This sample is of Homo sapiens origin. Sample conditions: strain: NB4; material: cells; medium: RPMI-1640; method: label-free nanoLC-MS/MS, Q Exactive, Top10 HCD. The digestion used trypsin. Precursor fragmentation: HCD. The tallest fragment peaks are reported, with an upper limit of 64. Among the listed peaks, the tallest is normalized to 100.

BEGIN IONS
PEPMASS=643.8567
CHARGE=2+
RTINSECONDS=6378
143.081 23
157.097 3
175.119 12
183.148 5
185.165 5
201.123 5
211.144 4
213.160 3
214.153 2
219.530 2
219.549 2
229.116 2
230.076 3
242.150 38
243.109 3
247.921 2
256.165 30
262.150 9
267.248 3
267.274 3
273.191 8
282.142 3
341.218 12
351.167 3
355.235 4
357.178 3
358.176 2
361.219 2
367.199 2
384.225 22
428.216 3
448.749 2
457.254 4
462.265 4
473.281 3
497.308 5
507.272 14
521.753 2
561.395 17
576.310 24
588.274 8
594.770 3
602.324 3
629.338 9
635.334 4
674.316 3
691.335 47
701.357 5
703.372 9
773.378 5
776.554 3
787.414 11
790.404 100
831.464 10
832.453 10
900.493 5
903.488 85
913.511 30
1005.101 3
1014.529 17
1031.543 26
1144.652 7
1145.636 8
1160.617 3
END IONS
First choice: [Carbamyl]-VLQIVDNTVSR (confidence 0.99)
Modifications: carbamylation on the N-terminus
Elemental formula: C54H95N17O19
Monoisotopic mass: 1285.6990 Da
Error: -0.1 ppm
Protein match: Zinc finger E-box-binding homeobox 2 (ZEB2, O60315)
Measured neutral mass: 1285.699 Da
Stretches of unproven order: none
Ion assignments:
- 790.404: y7
- 903.488: y8
- 691.335: y6
- 242.150: int. LQ
- 256.165: b2
- 1031.543: y9
- 576.310: y5
- 143.081: b1
- 384.225: b3
- 1014.529: y9-NH3
- 507.272: y9-H2O++
- 175.119: y1
- 341.218: int. QIV
- 262.150: y2
- 201.123: int. TV
- 185.165: int. IV-CO
- 497.308: b4
- 773.378: y7-NH3
- 462.265: y4
- 355.235: int. LQI
- 213.160: int. IV
- 674.316: y6-NH3
- 230.076: int. DN
- 214.153: int. LQ-CO
- 361.219: y3
- 367.199: b3-NH3